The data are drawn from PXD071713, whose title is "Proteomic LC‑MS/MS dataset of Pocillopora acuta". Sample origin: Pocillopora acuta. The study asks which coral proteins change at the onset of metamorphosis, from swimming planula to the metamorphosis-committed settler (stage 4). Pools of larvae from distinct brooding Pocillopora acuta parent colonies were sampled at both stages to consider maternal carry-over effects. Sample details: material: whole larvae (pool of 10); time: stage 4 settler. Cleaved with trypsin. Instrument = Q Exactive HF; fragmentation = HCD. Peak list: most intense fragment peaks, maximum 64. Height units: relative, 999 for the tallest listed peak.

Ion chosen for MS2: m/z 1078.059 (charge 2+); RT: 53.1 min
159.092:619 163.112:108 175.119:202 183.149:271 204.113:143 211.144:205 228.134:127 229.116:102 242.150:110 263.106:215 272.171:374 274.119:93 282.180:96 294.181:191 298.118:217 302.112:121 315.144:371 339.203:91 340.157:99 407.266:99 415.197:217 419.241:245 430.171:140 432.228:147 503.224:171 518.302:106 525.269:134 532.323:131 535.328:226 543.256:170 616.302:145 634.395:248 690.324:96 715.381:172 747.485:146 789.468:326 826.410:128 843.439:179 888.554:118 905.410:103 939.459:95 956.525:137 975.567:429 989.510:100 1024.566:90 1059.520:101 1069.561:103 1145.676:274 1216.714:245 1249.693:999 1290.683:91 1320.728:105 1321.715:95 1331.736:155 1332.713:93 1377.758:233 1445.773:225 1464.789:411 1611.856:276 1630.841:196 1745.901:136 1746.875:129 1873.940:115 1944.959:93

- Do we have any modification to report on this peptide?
  Nope.

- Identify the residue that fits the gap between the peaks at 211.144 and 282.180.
  Taking the difference yields 71.036, in agreement with alanine (A), residue mass 71.037.

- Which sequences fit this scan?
  PIAGADGQNDAGLSVGSLLFPR - firm

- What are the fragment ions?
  {"y1": 175.119, "y2": 272.171, "y3": 419.241, "y4": 532.323, "y7": 789.468, "y9": 975.567, "y11": 1145.676, "y12": 1216.714, "y13": 1331.736, "y14": 1445.773, "y16": 1630.841, "y17": 1745.901, "y19": 1873.940, "y20": 1944.959, "b2": 211.144, "b3": 282.180, "b4": 339.203, "b6": 525.269, "a2": 183.149, "precursor-NH3²⁺": 1069.561, "int(IAG)": 242.150}

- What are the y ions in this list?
  y1, y2, y3, y4, y7, y9, y11, y12, y13, y14, y16, y17, y19 and y20.

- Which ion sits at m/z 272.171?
  m/z 272.171 is labelled y2, which refers to the last 2 residues (PR), charge 1+.